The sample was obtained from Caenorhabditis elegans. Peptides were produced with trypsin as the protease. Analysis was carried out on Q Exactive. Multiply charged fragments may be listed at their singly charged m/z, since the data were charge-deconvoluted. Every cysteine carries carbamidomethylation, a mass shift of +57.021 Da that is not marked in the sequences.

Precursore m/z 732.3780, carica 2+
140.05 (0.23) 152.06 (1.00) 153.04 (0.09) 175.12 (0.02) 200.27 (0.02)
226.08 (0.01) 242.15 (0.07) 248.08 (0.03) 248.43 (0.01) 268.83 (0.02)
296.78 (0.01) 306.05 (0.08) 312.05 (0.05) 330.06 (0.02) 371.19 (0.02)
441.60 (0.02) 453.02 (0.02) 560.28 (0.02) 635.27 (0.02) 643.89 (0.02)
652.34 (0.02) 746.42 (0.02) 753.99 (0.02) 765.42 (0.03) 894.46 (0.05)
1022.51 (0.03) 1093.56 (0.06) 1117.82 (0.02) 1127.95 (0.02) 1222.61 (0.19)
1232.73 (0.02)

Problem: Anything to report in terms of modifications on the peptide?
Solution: No, none.

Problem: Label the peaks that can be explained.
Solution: 175.12 y1 +R, 652.34 y6, 765.42 y7 +L, 894.46 y8 +E, 1093.56 y10 +AQ, 1222.61 y11 +E, 242.15 b2 +IQ, 371.19 b3 +E

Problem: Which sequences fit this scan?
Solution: IQEAQELYSAGVR - 99%

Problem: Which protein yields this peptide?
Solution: D-glucuronyl C5-epimerase (hse-5, P46555), residues 530 to 542.

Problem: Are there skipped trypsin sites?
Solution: Count: 0.

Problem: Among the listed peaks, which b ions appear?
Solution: b2 and b3.

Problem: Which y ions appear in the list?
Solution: y1, y6, y7, y8, y10 and y11.